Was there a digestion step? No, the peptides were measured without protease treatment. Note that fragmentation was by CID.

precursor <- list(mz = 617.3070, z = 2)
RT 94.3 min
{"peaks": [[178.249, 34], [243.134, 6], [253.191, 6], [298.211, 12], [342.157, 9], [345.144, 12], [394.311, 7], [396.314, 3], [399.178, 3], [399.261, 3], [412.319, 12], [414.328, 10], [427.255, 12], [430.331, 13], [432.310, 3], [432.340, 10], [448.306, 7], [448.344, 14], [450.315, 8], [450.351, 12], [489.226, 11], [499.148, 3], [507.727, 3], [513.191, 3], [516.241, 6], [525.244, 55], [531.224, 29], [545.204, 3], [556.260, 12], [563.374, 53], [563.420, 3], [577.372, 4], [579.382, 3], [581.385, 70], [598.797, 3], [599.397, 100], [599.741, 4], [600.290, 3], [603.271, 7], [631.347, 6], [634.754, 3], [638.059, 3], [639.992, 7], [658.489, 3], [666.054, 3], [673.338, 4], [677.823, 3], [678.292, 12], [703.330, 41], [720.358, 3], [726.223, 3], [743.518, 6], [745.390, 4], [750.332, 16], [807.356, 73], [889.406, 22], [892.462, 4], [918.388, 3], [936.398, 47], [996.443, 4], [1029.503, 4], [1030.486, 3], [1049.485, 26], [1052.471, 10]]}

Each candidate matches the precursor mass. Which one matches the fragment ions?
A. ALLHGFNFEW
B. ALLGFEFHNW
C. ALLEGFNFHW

Answer: C
The b and y ions that match come to 5 for A, 7 for B and 14 for C.

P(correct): 99%
Explained peaks: b3 (298.21), y2 (342.16), int NFH (399.18), a4 (399.26), b4 (427.26), y3 (489.23), y8-H2O 2+ (516.24), y8 2+ (525.24), y4 (603.27), b6 (631.35), b7 (745.39), y5 (750.33), y6 (807.36), b8 (892.46), y7-H2O (918.39), y7 (936.40), b9 (1029.50), y8 (1049.49)